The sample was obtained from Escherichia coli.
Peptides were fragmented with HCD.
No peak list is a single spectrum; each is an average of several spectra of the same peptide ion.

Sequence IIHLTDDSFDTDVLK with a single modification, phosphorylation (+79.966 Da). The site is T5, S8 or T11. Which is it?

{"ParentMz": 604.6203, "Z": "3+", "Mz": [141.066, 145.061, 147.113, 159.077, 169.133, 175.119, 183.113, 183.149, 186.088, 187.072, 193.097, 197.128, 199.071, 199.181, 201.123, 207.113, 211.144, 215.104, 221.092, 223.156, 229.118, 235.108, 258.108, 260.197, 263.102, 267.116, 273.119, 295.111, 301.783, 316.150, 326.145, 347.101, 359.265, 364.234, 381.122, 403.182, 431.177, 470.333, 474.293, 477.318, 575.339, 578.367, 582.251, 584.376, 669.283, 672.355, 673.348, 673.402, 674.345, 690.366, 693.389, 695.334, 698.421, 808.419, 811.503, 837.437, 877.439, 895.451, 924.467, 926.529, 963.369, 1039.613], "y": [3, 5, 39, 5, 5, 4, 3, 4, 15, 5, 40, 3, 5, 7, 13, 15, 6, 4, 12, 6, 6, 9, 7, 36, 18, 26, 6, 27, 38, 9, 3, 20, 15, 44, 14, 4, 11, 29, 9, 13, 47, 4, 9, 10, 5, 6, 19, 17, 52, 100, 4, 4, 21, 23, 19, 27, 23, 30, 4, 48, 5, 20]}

The ions b5+ at 578.367, b6+ at 693.389 and b7+ at 808.419 fit S8 and not T5. Take y5+ at 575.339, y6+ at 690.366 and y7+ at 837.437: this evidence fits S8 and not T11. Site assignment: S8 (IIHLTDDS(ph)FDTDVLK).

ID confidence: good
Peak assignments:
- y1+, 147.113
- a2+, 199.181
- internal-DV, 215.104
- internal-FD-CO, 235.108
- y2+, 260.197
- internal-FD, 263.102
- internal-TDV, 316.150
- y3+, 359.265
- b3+, 364.234
- internal-DTDV, 431.177
- y4+, 474.293
- b4+, 477.318
- y5+, 575.339
- b5+, 578.367
- y6-H2O+, 672.355
- y6+, 690.366
- b6+, 693.389
- b7+, 808.419
- y7+, 837.437
- b8-H3PO4+, 877.439